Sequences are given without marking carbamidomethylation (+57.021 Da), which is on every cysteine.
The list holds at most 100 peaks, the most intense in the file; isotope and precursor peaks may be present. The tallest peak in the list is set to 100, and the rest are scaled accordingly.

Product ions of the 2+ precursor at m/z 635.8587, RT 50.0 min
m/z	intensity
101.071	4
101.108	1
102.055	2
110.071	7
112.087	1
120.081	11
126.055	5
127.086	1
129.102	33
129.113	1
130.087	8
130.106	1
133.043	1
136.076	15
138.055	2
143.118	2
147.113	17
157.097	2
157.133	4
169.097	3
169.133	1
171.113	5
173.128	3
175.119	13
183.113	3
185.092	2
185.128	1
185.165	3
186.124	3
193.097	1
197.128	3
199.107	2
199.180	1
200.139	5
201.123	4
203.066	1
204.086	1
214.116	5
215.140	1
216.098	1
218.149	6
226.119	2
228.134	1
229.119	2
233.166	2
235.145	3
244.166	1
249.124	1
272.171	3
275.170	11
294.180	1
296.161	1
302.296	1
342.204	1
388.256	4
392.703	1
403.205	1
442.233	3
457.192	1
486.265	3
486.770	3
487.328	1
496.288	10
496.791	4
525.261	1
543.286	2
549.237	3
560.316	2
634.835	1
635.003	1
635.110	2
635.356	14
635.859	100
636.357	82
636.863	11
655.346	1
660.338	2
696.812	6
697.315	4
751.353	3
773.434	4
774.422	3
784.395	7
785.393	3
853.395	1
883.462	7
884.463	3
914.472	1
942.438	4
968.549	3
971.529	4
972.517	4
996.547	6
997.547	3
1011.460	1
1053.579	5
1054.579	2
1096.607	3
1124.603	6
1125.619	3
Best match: GREQIAEVLGAK (confident)
Modifications: none
Molecular formula: C54H95N17O18
Theoretical neutral mass: 1269.7041 Da
Error: -1.0 ppm
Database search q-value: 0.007
Precursor neutral mass: 1269.703 Da
Order not shown by the fragments: G1-A6
Ion assignments: p^2 (635.86), p^2 13C (636.36), y_1-18 (129.10), y_1 (147.11), p^2 13C2 (636.86), y_3 (275.17), y_1-17 (130.09), b_7 (784.40), b_8 (883.46), y_2 (218.15), b_9 (996.55), b_11 (1124.60), y_2-18 (200.14), b_10 (1053.58), y_4 (388.26), immonium Q (101.07), y_2-17 (201.12), b_8 13C (884.46), a_11 (1096.61), b_7 13C (785.39), b_9 13C (997.55), a_9 (968.55), b_8^2 (442.23), b_10 13C (1054.58), immonium E (102.06), b_7^2 (392.70), internal EVL (342.20), immonium K (101.11), y_5 (487.33), y_1-18 13C (130.11), immonium R (129.11), b_6 (655.35), immonium R-17 (112.09)

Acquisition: Proteolytic enzyme: trypsin.